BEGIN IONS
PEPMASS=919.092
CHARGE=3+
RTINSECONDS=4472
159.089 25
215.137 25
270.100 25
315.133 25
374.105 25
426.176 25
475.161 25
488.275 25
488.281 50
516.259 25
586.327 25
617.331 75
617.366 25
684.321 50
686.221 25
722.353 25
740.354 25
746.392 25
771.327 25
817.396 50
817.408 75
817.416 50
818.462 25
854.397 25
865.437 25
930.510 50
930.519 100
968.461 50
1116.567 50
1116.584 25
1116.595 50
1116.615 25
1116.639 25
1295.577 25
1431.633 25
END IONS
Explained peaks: {"y5": 617.331, "y6": 746.392, "y7": 817.416, "y8": 930.510, "y9": 1116.584, "b5": 684.321, "b8": 968.461, "b11-H3PO4": 1295.577, "b13-H3PO4++": 771.327, "EAN internal": 315.133, "immonium W": 159.089}
Plausible peptides:
* RWPEDGINT[Phospho]EDM[Oxidation]VWLAEEANKR, good, 90%
Modifications: phosphorylation on T9 and oxidation on M12
Chemical formula: C115H176N33O42PS
Calculated monoisotopic mass: 2754.2109 Da
Matched intensity: 34%
Bond coverage: 7 of 21
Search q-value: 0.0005
Organism: Chlamydomonas reinhardtii
Neutral mass: 2754.254 Da

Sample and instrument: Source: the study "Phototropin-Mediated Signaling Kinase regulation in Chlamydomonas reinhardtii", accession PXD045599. Source species: Chlamydomonas reinhardtii. Cell lysis, methanol-chloroform precipitation, trypsin digestion, C18 cleanup, Fe-IMAC phosphopeptide enrichment, nanoUPLC C18 separation, TripleTOF 5600, label-free. Proteolysis: trypsin. These spectra were measured on TripleTOF 5600.